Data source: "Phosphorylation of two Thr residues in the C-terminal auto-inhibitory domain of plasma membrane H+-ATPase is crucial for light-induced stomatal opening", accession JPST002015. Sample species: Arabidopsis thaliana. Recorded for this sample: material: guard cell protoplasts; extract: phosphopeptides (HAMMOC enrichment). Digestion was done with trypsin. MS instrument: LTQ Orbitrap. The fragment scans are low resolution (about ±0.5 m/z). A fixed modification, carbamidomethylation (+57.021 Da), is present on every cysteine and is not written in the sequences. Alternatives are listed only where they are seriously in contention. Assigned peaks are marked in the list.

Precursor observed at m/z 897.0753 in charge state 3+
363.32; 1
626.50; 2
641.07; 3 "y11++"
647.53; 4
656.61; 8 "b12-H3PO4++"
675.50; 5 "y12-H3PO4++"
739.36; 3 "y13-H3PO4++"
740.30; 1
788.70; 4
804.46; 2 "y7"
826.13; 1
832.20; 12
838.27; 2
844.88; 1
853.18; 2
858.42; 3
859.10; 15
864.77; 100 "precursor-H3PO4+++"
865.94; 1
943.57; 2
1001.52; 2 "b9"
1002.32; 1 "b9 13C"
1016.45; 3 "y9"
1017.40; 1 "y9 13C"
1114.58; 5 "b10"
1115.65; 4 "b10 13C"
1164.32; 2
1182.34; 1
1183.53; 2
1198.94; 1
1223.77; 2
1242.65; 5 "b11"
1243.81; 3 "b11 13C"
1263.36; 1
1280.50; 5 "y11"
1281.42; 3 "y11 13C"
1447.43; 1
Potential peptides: {"TRETLESALLKS(ph)PS(ph)PDNNNVSEK": "probable"}
Formula: C105H179N31O47P2 | Monoisotopic mass: 2688.2045 Da | Bonds covered: 6 of 22 | Measured neutral mass: 2688.204 Da